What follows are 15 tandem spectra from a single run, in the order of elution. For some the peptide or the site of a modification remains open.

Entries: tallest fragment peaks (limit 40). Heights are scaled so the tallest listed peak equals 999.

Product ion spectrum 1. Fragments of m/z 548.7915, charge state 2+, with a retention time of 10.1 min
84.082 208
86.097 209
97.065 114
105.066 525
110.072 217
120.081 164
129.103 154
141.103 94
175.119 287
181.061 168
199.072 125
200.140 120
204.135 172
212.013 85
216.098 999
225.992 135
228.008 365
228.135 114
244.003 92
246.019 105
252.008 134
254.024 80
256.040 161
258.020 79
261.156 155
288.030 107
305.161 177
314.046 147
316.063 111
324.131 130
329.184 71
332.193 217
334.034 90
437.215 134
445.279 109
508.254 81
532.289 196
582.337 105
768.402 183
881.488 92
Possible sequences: unknown

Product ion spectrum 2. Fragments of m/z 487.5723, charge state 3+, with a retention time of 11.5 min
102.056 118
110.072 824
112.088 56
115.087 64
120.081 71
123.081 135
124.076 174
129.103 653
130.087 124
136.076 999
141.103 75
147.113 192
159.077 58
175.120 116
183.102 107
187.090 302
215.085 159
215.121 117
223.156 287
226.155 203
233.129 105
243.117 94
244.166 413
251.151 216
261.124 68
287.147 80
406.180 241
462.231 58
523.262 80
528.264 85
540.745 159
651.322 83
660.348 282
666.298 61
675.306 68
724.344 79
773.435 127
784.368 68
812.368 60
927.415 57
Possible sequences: none found

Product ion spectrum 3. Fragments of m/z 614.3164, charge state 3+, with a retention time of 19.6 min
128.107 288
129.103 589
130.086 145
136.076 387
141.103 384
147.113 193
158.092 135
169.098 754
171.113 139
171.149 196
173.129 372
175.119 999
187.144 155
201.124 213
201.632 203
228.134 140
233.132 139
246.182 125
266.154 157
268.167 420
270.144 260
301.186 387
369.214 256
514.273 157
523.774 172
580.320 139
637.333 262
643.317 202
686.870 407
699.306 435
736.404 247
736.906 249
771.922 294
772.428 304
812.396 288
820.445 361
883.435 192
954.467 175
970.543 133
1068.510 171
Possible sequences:
#1 [+27.9949]-QEREQLAANLEEARR (confidence 0.85)
#2 something else (confidence 0.15)
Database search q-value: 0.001
From protein: OmpA-like domain-containing protein (NITMOv2_2507, A0A0K2GD97)
Residues whose order the peaks leave open: Q1-Q5, L10-E11, A13-R14
Assigned peaks: 158.092 y1-NH3; 175.119 y1; 201.632 y3²⁺; 266.154 y4²⁺; 514.273 y4-NH3; 643.317 y5-NH3; 699.306 b5; 812.396 b6; 883.435 b7; 954.467 b8; 1068.510 b9

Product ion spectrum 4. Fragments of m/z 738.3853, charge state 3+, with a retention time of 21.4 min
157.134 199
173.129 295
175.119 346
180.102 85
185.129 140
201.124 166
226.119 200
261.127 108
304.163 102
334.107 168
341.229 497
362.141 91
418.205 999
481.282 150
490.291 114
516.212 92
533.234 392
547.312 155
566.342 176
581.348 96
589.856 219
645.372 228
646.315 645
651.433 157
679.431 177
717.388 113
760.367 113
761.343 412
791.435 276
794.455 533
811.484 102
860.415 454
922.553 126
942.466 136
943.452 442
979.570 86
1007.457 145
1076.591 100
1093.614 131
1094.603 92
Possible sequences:
#1 ALRPQIDKGNIM[+15.9949]VDLN[+0.9840]NER (confidence 0.95)
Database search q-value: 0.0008
From protein: Putative Outer membrane protein, OmpA/MotB family (NITMOv2_0198, A0A0K2G6R5)
Residues whose order the peaks leave open: A1-L2, P4-Q5
Assigned peaks: 157.134 a2; 175.119 y1; 185.129 b2; 226.119 int. PQ; 261.127 int. IM[+15.9949]; 304.163 y2; 341.229 b3; 362.141 int. M[+15.9949]VD; 418.205 y3; 481.282 b9-H2O²⁺; 490.291 b9²⁺; 516.212 y4-NH3; 533.234 y4; 547.312 b10²⁺; 566.342 b5; 646.315 y5; 651.433 a6; 679.431 b6; 761.343 y6; 794.455 b7; 860.415 y7; 922.553 b8; 943.452 y8-CH4SO; 979.570 b9; 1007.457 y8; 1076.591 b10-NH3; 1093.614 b10

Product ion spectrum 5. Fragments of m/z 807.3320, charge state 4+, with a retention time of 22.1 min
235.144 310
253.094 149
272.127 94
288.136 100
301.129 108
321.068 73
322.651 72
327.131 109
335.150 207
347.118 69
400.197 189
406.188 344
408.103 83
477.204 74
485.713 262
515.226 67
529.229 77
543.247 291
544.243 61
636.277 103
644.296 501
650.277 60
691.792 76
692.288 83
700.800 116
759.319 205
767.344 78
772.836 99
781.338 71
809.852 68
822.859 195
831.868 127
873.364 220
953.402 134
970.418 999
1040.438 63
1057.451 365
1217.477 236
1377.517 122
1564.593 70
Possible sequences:
#1 VYHDQYRYDSSFTWC[+57.0215]C[+57.0215]SPNDTHAC[+57.0215]R via the M+1 peak (confidence 0.99)
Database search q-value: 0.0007
Residues whose order the peaks leave open: V1-H3, Q5-F12, C24-R25
Assigned peaks: 235.144 a2; 253.094 int. HD; 272.127 y4²⁺; 288.136 int. TW; 301.129 int. YH; 321.068 int. C[+57.0215]C[+57.0215]; 322.651 y5²⁺; 327.131 int. PND; 335.150 y2; 347.118 int. WC[+57.0215]; 400.197 b3; 406.188 y3; 408.103 int. C[+57.0215]C[+57.0215]S; 477.204 y8-NH3²⁺; 485.713 y8²⁺; 515.226 b4; 529.229 y9²⁺; 543.247 y4; 636.277 int. PNDTHA; 644.296 y5; 759.319 y6; 781.338 b12²⁺; 822.859 b13-H2O²⁺; 831.868 b13²⁺; 873.364 y7; 970.418 y8; 1057.451 y9; 1217.477 y10; 1377.517 y11

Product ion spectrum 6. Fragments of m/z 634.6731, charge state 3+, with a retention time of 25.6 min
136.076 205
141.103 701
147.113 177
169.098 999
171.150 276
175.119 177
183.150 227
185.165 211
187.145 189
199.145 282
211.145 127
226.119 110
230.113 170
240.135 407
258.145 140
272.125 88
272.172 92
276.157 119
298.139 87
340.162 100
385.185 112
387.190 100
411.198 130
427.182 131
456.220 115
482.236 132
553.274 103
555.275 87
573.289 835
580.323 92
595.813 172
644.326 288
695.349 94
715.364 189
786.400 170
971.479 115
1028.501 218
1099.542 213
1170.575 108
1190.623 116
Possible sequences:
#1 VVLVN[+0.9840]GEPLDDKAFTQR (confidence 0.35)
#2 something else (confidence 0.65)
Assigned peaks: 171.150 a2; 175.119 y1; 199.145 b2; 482.236 y8-NH3²⁺; 595.813 y10²⁺; 695.349 b7-NH3; 1190.623 y10

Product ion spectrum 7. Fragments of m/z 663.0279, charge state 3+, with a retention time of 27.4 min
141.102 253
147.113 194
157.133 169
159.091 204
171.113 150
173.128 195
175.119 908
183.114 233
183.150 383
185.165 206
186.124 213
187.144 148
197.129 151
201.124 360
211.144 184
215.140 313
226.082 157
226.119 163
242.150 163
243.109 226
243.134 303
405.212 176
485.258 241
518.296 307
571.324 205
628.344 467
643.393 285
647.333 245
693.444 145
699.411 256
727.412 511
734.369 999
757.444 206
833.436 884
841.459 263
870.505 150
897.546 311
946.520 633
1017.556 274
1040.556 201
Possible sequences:
#1 TRELAGVNQALVSEITER via the M+1 peak (confidence 0.99)
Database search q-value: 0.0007
From protein: Oxygen sensor histidine kinase NreB (NITMOv2_4037, A0A0K2GHM4)
Residues whose order the peaks leave open: T1-A5, T16-E17
Assigned peaks: 175.119 y1; 187.144 int. IT-CO; 197.129 int. IT-H2O; 215.140 int. IT; 242.150 int. LAG; 243.109 int. NQ; 243.134 int. EL; 405.212 y3; 485.258 b9²⁺; 518.296 y4; 571.324 b5; 628.344 b6; 647.333 y5; 727.412 b7; 734.369 y6; 833.436 y7; 841.459 b8; 946.520 y8; 1017.556 y9; 1040.556 b10

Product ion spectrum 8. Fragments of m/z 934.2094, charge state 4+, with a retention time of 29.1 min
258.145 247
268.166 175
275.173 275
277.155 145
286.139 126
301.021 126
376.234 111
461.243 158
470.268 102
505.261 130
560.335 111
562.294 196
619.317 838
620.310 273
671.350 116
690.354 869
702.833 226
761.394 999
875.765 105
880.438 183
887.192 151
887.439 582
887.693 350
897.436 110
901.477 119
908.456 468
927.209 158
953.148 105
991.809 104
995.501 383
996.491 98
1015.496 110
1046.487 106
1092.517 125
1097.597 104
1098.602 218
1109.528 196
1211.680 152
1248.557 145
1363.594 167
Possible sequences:
#1 ADLRVRPEWRNNVCFGGGVPIGGACNSFAAGTATNR (confidence 0.60)
#2 something else (confidence 0.40)
Assigned peaks: 268.166 int. PIG; 461.243 y4; 562.294 y5; 619.317 y6; 690.354 y7; 761.394 y8; 875.765 b25³⁺; 887.693 y34⁴⁺; 908.456 y9; 991.809 b28³⁺; 995.501 y10; 1015.496 b29³⁺; 1092.517 y11-NH3; 1109.528 y11

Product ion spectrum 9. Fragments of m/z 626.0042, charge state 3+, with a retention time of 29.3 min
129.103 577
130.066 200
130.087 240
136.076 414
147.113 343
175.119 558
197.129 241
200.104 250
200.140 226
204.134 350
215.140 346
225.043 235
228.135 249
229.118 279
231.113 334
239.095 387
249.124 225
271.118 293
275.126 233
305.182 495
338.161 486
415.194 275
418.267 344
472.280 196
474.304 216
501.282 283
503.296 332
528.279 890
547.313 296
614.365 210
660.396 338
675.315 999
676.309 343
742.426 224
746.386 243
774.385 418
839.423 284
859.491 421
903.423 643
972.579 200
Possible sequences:
#1 REELM[+15.9949]VEIAQLELTGK via the M+1 peak (confidence 0.99)
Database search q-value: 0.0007
From protein: Pyruvate, phosphate dikinase (ppdK, A0A0K2GF53)
Residues whose order the peaks leave open: R1-E3, A9-Q10
Assigned peaks: 129.103 y1-H2O; 130.087 y1-NH3; 147.113 y1; 197.129 int. LT-H2O; 200.104 int. AQ; 204.134 y2; 215.140 int. LT; 229.118 int. VE; 305.182 y3; 338.161 b5²⁺; 415.194 b3; 418.267 y4; 528.279 b4; 547.313 y5; 660.396 y6; 675.315 b5; 746.386 a6; 774.385 b6; 839.423 b7-CH4SO; 859.491 y8; 903.423 b7; 972.579 y9

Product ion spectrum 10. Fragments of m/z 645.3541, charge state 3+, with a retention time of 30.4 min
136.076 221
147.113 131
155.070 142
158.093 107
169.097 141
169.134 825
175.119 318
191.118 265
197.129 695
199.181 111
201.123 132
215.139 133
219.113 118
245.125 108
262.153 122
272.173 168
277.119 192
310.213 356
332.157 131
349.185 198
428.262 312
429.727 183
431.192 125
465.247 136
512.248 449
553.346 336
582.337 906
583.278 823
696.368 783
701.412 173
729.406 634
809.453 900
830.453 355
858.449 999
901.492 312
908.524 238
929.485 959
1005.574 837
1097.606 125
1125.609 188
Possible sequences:
#1 [+57.0215]-RLTPGFEAPVLLAYSSR (confidence 0.70)
#2 something else (confidence 0.30)
Assigned peaks: 136.076 imm Y; 158.093 y1-NH3; 169.097 int. AP; 169.134 int. PV-CO; 175.119 y1; 197.129 int. PV; 215.139 int. LT; 245.125 y2-NH3; 262.153 y2; 277.119 int. FE; 310.213 int. PVL; 332.157 y3-NH3; 349.185 y3; 428.262 b3; 429.727 b7²⁺; 431.192 int. PGFE; 465.247 b8²⁺; 512.248 y4; 582.337 b5; 696.368 y6; 701.412 a6; 729.406 b6; 809.453 y7; 830.453 a7; 858.449 b7; 901.492 a8; 908.524 y8; 929.485 b8; 1005.574 y9; 1097.606 a10; 1125.609 b10

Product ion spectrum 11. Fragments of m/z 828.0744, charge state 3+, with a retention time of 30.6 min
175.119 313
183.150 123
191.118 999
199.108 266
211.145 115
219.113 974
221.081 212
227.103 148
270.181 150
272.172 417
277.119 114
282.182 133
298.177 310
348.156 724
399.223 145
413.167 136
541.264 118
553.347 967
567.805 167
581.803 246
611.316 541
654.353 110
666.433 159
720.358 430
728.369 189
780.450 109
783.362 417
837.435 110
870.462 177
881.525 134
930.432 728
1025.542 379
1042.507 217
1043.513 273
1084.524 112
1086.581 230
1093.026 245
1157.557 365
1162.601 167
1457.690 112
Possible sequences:
#1 [+27.9949]-VAVTGGIRQDHYNIFGDATTYR (confidence 0.90)
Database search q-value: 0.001
From protein: Putative Vitamin B12 transporter BtuB (NITMOv2_1830, A0A0K2GBC1)
Residues whose order the peaks leave open: V1-A2, G5-D10, G16-D17, A18-Y21
Assigned peaks: 175.119 y1; 199.108 b2; 270.181 a3; 298.177 b3; 399.223 b4; 581.803 b11²⁺; 611.316 y5; 720.358 b13²⁺; 783.362 y7; 930.432 y8; 1025.542 b10; 1042.507 y18²⁺; 1043.513 y9; 1084.524 y19-NH3²⁺; 1093.026 y19²⁺; 1157.557 y10; 1162.601 b11; 1457.690 y12

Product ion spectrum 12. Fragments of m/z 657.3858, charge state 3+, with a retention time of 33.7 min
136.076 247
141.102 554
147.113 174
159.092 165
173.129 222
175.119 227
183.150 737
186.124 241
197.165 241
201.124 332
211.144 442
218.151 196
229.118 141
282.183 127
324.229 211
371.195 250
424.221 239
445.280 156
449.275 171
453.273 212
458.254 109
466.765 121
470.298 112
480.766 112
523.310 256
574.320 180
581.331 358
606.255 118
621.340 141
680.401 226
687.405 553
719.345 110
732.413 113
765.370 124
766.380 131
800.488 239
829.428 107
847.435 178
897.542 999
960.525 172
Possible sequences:
#1 [+57.0215]-KISSMKDLLPILEQVAK (confidence 0.60)
#2 K[+57.0215]ISSMKDLLPILEQVAK (confidence 0.25)
Same sequence; the site is what is uncertain.
From protein: Chaperonin GroEL (groEL, A0A0K2G9S5)
Assigned peaks under the best match: 141.102 b2-H2O²⁺; 147.113 y1; 183.150 int. LP-CO; 186.124 b1; 201.124 y2-NH3; 211.144 int. LP; 218.151 y2; 229.118 int. DL; 282.183 b2-NH3; 324.229 int. LLP; 371.195 int. LEQ; 424.221 b7²⁺; 445.280 y4; 449.275 y8²⁺; 453.273 int. PILE; 470.298 int. KDLL; 480.766 b8²⁺; 574.320 y5; 581.331 int. PILEQ; 680.401 int. PILEQV; 687.405 y6; 732.413 b6; 800.488 y7; 829.428 b7-H2O; 847.435 b7; 897.542 y8; 960.525 b8

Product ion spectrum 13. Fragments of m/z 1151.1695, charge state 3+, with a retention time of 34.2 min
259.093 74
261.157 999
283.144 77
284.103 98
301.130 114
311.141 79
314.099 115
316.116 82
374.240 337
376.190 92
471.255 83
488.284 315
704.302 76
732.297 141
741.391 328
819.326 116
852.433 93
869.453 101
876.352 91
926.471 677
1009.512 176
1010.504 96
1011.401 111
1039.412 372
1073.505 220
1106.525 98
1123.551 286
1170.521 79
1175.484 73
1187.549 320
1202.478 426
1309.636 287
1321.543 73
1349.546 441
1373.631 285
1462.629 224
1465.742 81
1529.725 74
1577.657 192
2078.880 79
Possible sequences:
#1 YDQTSHSGYYFIDSEEGVWNM[+15.9949]GQD[-18.0106]GVNLGGK (confidence 0.85)
#2 something else (confidence 0.15)
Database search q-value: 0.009
From protein: Glutamine synthetase (glnA, A0A0K2G9R8)
Residues whose order the peaks leave open: Y1-H6, S14-E16, G17-V18, D24-V26, G29-K31
Assigned peaks: 259.093 int. EE; 261.157 y3; 283.144 int. YF-CO; 301.130 int. WN; 311.141 int. YF; 316.116 int. EEG; 374.240 y4; 376.190 int. FID; 471.255 y5-NH3; 488.284 y5; 704.302 a6; 732.297 b6; 741.391 y8; 819.326 b7; 869.453 y9; 876.352 b8; 926.471 y10; 1009.512 y11-CH4SO; 1039.412 b9; 1073.505 y11; 1123.551 y12-CH4SO; 1170.521 y12-NH3; 1187.549 y12; 1202.478 b10; 1309.636 y13-CH4SO; 1321.543 a11; 1349.546 b11; 1373.631 y13; 1462.629 b12; 1529.725 y15; 1577.657 b13; 2078.880 b18

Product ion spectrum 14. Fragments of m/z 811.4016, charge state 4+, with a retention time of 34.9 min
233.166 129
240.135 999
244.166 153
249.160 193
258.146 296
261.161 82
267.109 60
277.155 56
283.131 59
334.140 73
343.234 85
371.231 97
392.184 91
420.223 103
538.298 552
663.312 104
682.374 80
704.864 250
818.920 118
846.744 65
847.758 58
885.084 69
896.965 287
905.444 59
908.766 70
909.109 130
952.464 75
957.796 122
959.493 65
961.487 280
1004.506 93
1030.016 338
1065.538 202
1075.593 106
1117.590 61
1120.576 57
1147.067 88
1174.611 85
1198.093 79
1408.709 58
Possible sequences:
#1 GTVIFADGSTYAHEGVLDFADVGLRTETGSR via the M+1 peak (confidence 0.90)
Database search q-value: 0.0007
From protein: RND efflux system, membrane fusion protein (NITMOv2_0024, A0A0K2G6A9)
Residues whose order the peaks leave open: G1-V3, G8-T10, G15-V16, L17-D18, F19-D21, V22-E27, T28-R31
Assigned peaks: 233.166 int. IF-CO; 240.135 b3-H2O; 258.146 b3; 261.161 int. IF; 267.109 int. HE; 334.140 int. FAD; 343.234 a4; 371.231 b4; 420.223 y4; 538.298 y10²⁺; 704.864 y13²⁺; 818.920 y15²⁺; 846.744 y24³⁺; 885.084 y25³⁺; 896.965 y17²⁺; 908.766 y26³⁺; 952.464 y18-H2O²⁺; 957.796 y27³⁺; 959.493 y9-NH3; 961.487 y18²⁺; 1030.016 y19²⁺; 1065.538 y20²⁺; 1075.593 y10; 1147.067 y21²⁺; 1408.709 y13

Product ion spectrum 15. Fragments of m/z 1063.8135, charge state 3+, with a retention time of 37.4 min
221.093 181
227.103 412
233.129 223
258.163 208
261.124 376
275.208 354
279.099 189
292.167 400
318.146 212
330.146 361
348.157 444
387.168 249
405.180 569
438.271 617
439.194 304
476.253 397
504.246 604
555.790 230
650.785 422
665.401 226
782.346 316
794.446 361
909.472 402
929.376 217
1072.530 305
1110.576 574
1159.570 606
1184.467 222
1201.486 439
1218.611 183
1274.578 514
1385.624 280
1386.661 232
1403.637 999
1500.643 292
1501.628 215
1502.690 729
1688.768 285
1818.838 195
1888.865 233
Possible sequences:
#1 SPYGVYDM[+15.9949]TGNVAEWVEDSYDENIYKK via the M+1 peak (confidence 0.98)
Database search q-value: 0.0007
From protein: Sulfatase-modifying factor enzyme-like domain-containing protein (NITMOv2_3647, A0A0K2GGS3)
Residues whose order the peaks leave open: S1-Y3, Y6-D7, T9-N11, A13-E14, N23-I24
Assigned peaks: 221.093 int. YG; 233.129 int. PY-CO; 261.124 int. PY; 275.208 y2; 279.099 int. YD; 292.167 int. YK; 318.146 int. PYG; 330.146 b3-H2O; 348.157 b3; 387.168 b4-H2O; 405.180 b4; 438.271 y3; 476.253 a5; 504.246 b5; 665.401 y5; 782.346 b7; 794.446 y6; 909.472 y7; 929.376 b8; 1072.530 y8; 1159.570 y9; 1184.467 b11-NH3; 1201.486 b11; 1274.578 y10; 1385.624 y11-H2O; 1403.637 y11; 1500.643 b14; 1502.690 y12; 1688.768 y13; 1888.865 y15

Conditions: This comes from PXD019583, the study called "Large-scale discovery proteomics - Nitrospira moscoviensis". Organism(s): Nitrospira moscoviensis. Recorded for this sample: strain: M-1; genome: NZ_CP011801.1; material: cells; medium: NOB mineral salts medium with nitrite; setting: membrane bioreactor, steady state; extract: membrane protein fraction (DDM solubilised). The digest was prepared with trypsin. Recorded on Q Exactive.